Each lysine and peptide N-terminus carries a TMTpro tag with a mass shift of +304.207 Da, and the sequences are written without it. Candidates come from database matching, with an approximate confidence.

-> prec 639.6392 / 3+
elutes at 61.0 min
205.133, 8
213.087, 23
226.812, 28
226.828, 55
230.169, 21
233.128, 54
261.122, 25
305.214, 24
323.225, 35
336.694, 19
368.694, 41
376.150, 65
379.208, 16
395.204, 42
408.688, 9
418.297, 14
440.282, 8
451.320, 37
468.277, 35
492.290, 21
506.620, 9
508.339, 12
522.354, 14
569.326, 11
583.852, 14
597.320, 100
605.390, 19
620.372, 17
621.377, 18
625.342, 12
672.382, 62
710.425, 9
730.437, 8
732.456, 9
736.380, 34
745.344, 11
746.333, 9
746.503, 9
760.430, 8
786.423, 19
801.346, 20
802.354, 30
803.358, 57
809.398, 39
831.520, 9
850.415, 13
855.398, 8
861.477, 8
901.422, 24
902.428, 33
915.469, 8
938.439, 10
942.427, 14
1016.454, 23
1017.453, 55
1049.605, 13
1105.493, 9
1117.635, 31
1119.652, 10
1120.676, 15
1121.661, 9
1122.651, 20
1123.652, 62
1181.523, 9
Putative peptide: YEPDEENPM(ox)LGFR, confident
Molecular formula: C78[13C]7H126N18[15N]2O28S; Precursor mass error: +0.6 ppm; Backbone bonds with an ion: 8 of 12
Annotation: 379.208: y3, 492.290: y4, 736.380: y6, 368.694: y6(2+), 850.415: y7, 468.277: b1, 597.320: b2, 809.398: b4, 938.439: b5, 1181.523: b7, 672.382: y6-64, 336.694: y6-64(2+), 786.423: y7-64, 915.469: y8-64, 440.282: a1, 569.326: a2, 305.214: tag ion

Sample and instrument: Enzymatic digestion was performed using trypsin. Tandem mass spectra were obtained on Orbitrap Fusion Lumos.